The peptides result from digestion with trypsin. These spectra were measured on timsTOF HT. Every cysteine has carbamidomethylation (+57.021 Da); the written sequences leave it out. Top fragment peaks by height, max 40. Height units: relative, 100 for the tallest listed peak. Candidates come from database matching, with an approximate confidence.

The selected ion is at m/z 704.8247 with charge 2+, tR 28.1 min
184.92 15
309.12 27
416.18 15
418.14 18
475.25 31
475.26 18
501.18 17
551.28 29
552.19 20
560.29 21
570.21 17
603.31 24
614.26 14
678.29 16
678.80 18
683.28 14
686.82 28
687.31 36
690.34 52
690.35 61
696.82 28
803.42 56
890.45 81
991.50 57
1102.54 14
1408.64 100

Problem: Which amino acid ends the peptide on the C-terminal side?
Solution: K (lysine).

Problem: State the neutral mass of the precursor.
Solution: The expression (m/z − 1.00728) × 2 evaluates to 1407.635 Da.

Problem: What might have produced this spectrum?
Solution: ECQTSLSQAEQK (prob. 99%)

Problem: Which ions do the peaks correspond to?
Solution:
416.18: int(SQAE)
418.14: b3
475.25: y4
501.18: b4-H2O
551.28: y10-H2O^2
560.29: y10^2
603.31: y5
690.35: y6
803.42: y7
890.45: y8
991.50: y9
1102.54: y10-NH3
1408.64: precursor

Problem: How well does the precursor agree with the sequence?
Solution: Calculated m/z 704.8223 implies an error of +3.4 ppm.

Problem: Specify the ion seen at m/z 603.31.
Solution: The peak at m/z 603.31 is the ion y5, which here means the last 5 residues (QAEQK), charge 1+.

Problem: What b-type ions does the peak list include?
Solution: b3.